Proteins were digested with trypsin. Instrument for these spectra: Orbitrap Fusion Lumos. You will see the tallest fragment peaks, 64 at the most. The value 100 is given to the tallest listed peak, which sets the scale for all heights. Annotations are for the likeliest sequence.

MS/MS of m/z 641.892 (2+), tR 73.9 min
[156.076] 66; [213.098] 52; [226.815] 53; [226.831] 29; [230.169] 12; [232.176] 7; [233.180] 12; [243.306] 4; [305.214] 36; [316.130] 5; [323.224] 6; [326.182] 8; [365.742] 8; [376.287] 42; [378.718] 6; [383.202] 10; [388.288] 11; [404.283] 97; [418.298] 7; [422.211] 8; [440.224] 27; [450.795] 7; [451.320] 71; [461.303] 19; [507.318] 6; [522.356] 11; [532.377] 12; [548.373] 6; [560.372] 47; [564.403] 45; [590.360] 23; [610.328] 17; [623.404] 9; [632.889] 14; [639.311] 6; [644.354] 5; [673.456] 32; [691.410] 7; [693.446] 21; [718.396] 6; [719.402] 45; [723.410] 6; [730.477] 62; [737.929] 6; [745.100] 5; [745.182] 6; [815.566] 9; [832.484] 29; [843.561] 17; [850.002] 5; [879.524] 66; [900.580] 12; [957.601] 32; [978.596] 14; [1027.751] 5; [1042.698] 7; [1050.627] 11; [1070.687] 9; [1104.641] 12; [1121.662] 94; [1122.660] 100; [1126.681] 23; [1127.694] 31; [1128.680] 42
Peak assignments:
y1: 156.076
y2: 213.098
y3: 326.182
y4: 383.202
y5: 440.224
y7: 610.328
y8: 723.410
b1: 404.283
b2: 461.303
b3: 560.372
b4: 673.456
b5: 730.477
b6: 843.561
b7: 900.580
b8: 957.601
b9: 1070.687
a1: 376.287
a3: 532.377
a6: 815.566
a9: 1042.698
precursor-H2O^2: 632.889
tag ion: 305.214
Top candidate: (+304.21)-VGVIGIGGLGH
Probability: 0.99
Alternatives: none
Mods: a TMTpro tag on the N-terminus; Molecular formula: C52[13C]7H100N14[15N]2O15; Theoretical neutral mass: 1281.7730 Da; Cleavages seen: 10 of 10; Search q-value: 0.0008; Neutral mass: 1281.769 Da; Peptide ends: one end was not made by the enzyme; Residues the ladder does not order: none